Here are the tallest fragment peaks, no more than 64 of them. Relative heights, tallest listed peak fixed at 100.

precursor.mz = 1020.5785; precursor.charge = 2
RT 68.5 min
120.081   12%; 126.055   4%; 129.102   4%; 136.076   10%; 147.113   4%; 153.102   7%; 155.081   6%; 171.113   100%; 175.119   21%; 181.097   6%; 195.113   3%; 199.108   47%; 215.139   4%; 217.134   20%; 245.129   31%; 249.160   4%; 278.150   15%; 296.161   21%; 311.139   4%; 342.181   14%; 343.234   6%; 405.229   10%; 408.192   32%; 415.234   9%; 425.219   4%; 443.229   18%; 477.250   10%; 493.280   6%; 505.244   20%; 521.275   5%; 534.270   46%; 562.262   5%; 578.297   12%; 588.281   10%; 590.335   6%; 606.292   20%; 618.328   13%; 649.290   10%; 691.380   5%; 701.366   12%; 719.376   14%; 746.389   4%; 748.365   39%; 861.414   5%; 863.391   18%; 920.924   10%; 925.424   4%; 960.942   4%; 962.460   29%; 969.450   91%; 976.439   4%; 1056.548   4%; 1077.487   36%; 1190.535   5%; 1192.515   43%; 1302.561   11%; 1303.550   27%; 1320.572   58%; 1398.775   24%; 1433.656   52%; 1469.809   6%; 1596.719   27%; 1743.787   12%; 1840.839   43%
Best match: GVLTSLAPAANQQLGLYPVK
Match probability: 55%
Fragment annotation: 129.102 a2; 136.076 imm Y; 147.113 y1; 343.234 y3; 691.380 y13-NH3++; 1398.775 y13; 1469.809 y14
Probably co-isolated: TPPFYIQDDVDVDEMVR/2 at m/z 1019.98, with 175.119 y1; 199.108 b2; 296.161 b3; 405.229 y3; 443.229 b4; 534.270 y4; 606.292 b5; 719.376 b6; 748.365 y6; 863.391 y7; 962.460 b8; 1077.487 b9; 1192.515 y10; 1320.572 y11; 1433.656 y12; 1596.719 y13; 1743.787 y14; 1840.839 y15

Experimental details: Cleaved with trypsin. Fragmentation by HCD; spectra measured on Orbitrap Exploris 480.